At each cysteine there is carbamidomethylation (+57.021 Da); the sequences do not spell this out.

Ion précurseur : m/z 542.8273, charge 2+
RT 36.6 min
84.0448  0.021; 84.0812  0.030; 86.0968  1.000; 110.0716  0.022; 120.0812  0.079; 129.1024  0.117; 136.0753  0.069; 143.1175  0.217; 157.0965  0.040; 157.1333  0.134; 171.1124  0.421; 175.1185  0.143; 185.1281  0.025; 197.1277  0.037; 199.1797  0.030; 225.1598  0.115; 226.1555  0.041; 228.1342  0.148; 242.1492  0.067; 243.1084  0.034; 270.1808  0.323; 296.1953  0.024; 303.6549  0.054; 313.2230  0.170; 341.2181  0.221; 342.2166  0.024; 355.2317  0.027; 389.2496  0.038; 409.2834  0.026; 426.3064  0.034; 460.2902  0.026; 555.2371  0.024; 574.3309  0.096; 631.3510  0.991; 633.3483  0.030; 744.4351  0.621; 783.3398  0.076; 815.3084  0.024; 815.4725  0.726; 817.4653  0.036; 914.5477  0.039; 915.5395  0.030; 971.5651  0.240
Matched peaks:
y1 175.1185
y3 389.2496
y4 460.2902
y5 574.3309
y6 631.3510
y7 744.4351
y8 815.4725
y9 914.5477
y10 971.5651
b2 171.1124
b3 270.1808
b4 341.2181
a2 143.1175
a4 313.2230
internal GV-CO 129.1024
internal GV 157.0965
internal AI-CO 157.1333
internal AI 185.1281
internal GVA 228.1342
internal AIG 242.1492
internal GNA 243.1084
imm. L/I 86.0968
Suggested sequence: IGVAIGNALTR (confident, 99%)
Modified residues: none | Elemental formula: C47H85N15O14 | Intensity explained: 87% | Cleavages seen: 9 of 10 | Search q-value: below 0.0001 | Neutral mass: 1083.640 Da

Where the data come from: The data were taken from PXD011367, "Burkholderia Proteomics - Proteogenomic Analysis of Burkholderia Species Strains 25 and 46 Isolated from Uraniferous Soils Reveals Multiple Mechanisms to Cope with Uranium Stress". Organism(s): Burkholderia sp. H5.7(2011). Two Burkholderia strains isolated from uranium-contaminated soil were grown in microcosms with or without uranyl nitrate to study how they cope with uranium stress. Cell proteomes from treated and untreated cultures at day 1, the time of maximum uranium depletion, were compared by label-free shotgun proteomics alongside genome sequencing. Protease used: trypsin. Which instrument? Q Exactive.